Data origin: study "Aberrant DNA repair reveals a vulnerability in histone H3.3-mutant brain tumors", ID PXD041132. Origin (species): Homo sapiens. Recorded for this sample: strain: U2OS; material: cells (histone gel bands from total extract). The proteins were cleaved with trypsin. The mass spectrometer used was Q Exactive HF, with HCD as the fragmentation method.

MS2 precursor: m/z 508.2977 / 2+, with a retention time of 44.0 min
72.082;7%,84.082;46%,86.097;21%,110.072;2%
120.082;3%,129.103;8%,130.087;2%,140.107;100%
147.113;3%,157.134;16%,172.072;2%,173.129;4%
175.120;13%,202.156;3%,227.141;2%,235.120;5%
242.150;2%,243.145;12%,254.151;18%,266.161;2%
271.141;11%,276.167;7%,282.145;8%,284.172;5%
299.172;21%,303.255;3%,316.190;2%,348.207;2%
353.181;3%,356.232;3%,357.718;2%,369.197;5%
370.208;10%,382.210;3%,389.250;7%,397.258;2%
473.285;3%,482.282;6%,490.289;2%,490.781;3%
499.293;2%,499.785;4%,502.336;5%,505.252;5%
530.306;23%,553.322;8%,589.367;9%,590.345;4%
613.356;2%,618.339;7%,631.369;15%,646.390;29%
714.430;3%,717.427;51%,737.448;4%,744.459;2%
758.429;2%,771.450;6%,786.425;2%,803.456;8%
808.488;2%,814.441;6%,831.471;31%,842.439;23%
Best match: K(prop)NAGSLLTR 0.85
Modified residues: propionylation on K1
Precursor mass error: -1.3 ppm
Share of listed intensity explained: 38%
Bonds covered: 8 of 8
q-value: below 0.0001
Neutral mass: 1014.581 Da
Order not fixed by the main ion series: none
Ion assignments:
Imm-L/I 86.097
a1 157.134
y1 175.120
y2 276.167
b2-NH3 282.145
b2 299.172
b3-NH3 353.181
b3 370.208
y3 389.250
p-H2O++ 499.293
p-NH3++ 499.785
y4 502.336
y5 589.367
y6 646.390
y7 717.427
y8-NH3 814.441
y8 831.471